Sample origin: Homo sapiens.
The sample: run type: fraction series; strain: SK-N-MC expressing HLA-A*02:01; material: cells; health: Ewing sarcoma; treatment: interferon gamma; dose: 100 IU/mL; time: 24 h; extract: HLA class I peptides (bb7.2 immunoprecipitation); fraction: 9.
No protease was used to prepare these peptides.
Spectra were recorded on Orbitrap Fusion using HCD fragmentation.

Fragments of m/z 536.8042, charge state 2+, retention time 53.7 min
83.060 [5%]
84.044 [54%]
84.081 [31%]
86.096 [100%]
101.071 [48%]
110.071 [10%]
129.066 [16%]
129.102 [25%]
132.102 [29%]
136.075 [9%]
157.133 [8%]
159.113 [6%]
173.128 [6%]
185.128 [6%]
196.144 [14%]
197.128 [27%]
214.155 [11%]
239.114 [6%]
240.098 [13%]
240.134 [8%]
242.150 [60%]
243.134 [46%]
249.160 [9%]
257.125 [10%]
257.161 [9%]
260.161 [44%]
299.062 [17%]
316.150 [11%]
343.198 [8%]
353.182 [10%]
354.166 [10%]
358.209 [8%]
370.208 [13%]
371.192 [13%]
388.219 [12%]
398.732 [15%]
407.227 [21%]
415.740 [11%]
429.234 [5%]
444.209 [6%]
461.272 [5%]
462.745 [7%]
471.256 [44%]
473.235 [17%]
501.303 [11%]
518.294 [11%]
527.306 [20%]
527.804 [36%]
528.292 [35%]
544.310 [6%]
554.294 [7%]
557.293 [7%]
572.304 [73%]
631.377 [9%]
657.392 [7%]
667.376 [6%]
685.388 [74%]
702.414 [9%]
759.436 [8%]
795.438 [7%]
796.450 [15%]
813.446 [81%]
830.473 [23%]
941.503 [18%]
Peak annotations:
  132.102 y1 +L
  260.161 y2 +Q
  388.219 y3 +Q
  501.303 y4 +L
  257.161 b2 +KQ
  358.209 b3 +T
  473.235 b4 +D
  572.304 b5 +V
  685.388 b6 +L
  343.198 b6++
  813.446 b7 +Q
  407.227 b7++
  941.503 b8 +Q
  471.256 b8++
  242.150 y2-H2O
  243.134 y2-NH3
  370.208 y3-H2O
  371.192 y3-NH3
  240.134 b2-NH3
  554.294 b5-H2O
  667.376 b6-H2O
  795.438 b7-H2O
  462.745 b8-NH3++
  544.310 a5
  657.392 a6
  528.292 p-NH3++
  257.125 QQ internal
  316.150 TDV internal
  429.234 TDVL internal
  444.209 QTDV internal
  84.044 imm. Q-NH3
  84.081 imm. K-NH3
  86.096 imm. L/I
  101.071 imm. Q
Leading candidate: KQTDVLQQL
How sure: 99%
Formula: C46H81N13O16 | Theoretical neutral mass: 1071.5924 Da | Bond coverage: 7 of 8 | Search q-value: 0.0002 | Protein: Cytoplasmic dynein 1 heavy chain 1 (DYNC1H1, Q14204) | Residues: 1849-1857 | Protein's organism: Homo sapiens | Measured neutral mass: 1071.594 Da | Residues whose order the peaks leave open: K1-Q2